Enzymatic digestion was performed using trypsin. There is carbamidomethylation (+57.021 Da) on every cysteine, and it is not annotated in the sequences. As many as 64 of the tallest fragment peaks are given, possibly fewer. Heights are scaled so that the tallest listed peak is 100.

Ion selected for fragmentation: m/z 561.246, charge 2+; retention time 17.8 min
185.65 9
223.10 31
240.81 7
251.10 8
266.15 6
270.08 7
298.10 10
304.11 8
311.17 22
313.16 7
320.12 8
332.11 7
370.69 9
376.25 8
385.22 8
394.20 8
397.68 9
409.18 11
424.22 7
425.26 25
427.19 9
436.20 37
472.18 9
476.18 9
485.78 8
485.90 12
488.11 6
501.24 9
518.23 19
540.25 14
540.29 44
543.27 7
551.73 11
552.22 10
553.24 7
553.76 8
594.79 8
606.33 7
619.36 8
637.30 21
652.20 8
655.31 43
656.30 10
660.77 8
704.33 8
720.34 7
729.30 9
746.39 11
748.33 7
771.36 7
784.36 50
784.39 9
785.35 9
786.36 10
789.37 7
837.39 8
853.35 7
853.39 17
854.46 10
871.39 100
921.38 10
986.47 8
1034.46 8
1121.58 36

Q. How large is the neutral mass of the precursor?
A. 1120.477 Da. Working: subtract the proton mass 1.00728 from the m/z, then multiply by 2.

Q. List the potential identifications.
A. SYSEDDIHR (99%)

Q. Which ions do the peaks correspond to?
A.
ion	m/z
y3	425.26
y4	540.29
y5	655.31
y6	784.36
y7	871.39
y7++	436.20
y8	1034.46
b2	251.10
y5-H2O	637.30
y7-H2O	853.39
y7-H2O++	427.19
b3-H2O	320.12
a2	223.10
int SED	332.11